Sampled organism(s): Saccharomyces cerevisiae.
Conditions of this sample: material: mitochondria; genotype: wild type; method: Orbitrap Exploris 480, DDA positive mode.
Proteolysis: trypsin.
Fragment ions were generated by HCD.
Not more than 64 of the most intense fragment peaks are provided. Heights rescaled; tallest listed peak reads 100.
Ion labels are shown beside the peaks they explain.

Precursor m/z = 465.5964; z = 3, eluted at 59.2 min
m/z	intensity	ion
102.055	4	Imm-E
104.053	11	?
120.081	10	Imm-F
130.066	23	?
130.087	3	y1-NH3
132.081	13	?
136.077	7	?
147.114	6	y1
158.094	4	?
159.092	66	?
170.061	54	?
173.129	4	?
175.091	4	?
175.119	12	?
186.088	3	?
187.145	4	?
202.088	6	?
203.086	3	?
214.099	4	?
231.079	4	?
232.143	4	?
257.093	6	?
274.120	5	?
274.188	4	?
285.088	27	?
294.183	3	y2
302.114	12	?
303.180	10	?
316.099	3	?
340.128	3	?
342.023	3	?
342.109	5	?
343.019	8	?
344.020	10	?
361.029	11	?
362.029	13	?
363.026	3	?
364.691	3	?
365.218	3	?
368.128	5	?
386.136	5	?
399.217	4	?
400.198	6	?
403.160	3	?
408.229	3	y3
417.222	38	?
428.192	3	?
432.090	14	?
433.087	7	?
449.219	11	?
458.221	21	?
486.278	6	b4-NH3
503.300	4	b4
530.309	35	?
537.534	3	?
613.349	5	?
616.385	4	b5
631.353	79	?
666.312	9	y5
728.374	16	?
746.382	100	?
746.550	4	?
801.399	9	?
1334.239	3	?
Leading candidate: KLFNLLEENFK
Conf.: 90%
Alternatives: none
PTMs: none
Molecular formula: C66H103N15O18
Theoretical neutral mass: 1393.7606 Da
Precursor error: +4.9 ppm
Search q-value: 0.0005
Observed mass: 1393.767 Da
Order not fixed by the main ion series: K1-N4